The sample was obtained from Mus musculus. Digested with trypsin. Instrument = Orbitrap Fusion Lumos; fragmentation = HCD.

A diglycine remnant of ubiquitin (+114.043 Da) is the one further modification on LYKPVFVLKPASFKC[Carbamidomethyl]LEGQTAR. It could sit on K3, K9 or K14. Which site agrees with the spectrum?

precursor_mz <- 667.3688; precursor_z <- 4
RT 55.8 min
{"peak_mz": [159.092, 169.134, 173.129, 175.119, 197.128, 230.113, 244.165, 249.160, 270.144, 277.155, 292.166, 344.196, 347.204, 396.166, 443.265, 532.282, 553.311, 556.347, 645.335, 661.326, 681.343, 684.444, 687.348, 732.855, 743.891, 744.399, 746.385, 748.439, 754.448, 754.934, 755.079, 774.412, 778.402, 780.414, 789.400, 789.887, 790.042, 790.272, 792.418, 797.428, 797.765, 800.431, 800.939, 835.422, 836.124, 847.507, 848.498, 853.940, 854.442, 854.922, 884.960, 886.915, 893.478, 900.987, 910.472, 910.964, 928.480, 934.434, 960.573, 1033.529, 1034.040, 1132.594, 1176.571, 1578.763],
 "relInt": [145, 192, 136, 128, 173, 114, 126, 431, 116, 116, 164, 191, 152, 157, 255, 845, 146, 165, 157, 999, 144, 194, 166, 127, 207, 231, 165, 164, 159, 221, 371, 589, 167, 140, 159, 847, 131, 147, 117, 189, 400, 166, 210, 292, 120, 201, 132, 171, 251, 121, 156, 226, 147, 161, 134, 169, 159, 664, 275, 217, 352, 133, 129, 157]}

Fits K14, not K9: y(13)++ at 789.887, y(9) at 1176.571 and y(13) at 1578.763. There is a fit between y(13)++ at 789.887, b(7) at 847.507 and y(17)++ at 1033.529 and K14, and none between y(13)++ at 789.887, b(7) at 847.507 and y(17)++ at 1033.529 and K3. Assigned site K14: LYKPVFVLKPASFK[GG]C[Carbamidomethyl]LEGQTAR.

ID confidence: 98%
Peak labels: 169.134 is internal-PV-CO, 175.119 is y(1), 197.128 is internal-PV, 230.113 is internal-QT, 249.160 is a(2), 277.155 is b(2), 292.166 is internal-YK, 344.196 is internal-PVF, 347.204 is y(3), 443.265 is internal-PVFV, 532.282 is y(5), 556.347 is internal-PVFVL, 645.335 is internal-PASFK[GG], 661.326 is y(6), 684.444 is internal-PVFVLK, 732.855 is y(12)-NH3++, 748.439 is b(6), 774.412 is y(7), 789.887 is y(13)++, 797.428 is y(20)+++, 797.765 is y(20)+++ isotope, 847.507 is b(7), 853.940 is y(14)++, 854.442 is y(14)++ isotope, 910.472 is y(15)++, 934.434 is y(8), 1033.529 is y(17)++, 1176.571 is y(9), 1578.763 is y(13)